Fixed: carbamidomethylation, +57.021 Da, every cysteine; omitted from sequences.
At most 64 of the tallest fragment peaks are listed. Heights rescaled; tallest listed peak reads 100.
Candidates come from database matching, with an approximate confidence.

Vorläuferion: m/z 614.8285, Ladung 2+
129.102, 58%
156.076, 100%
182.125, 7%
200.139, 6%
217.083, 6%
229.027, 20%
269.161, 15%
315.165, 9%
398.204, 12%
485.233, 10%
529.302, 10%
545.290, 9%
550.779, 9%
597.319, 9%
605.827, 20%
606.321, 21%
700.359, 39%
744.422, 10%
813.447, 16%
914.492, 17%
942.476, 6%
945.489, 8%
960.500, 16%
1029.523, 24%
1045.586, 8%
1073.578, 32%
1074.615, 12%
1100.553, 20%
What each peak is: y1 +H = 156.08; y2 +L = 269.16; y3 +E = 398.20; y4 +S = 485.23; y6 +SK = 700.36; y7 +I = 813.45; y8 +T = 914.49; y9 +D = 1029.52; y10 +A = 1100.55; y10^2 = 550.78; b2 +KA = 200.14; b3 +D = 315.17; b5 +TI = 529.30; b7 +SK = 744.42; b9 +SE = 960.50; b10 +L = 1073.58; b2-H2O = 182.13; b9-H2O = 942.48; a10 = 1045.59; parent-H2O^2 = 605.83; parent-NH3^2 = 606.32; int DT = 217.08
First choice: KADTISKSELH, firm, 99%
Modified residues: none; Chemical formula: C52H89N15O19; Calculated mass: 1227.6459 Da; Precursor mass error: -2.8 ppm; Matched intensity: 78%; From protein: Septin-8 (SEPTIN8, Q92599); Organism: Homo sapiens; Neutral mass: 1227.642 Da

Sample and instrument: The sample comes from Homo sapiens. Experimental condition: material: frontal cortex; clinical group: Alzheimer's disease. Digestion protease: Lys-N. Acquisition: HCD on Orbitrap Eclipse.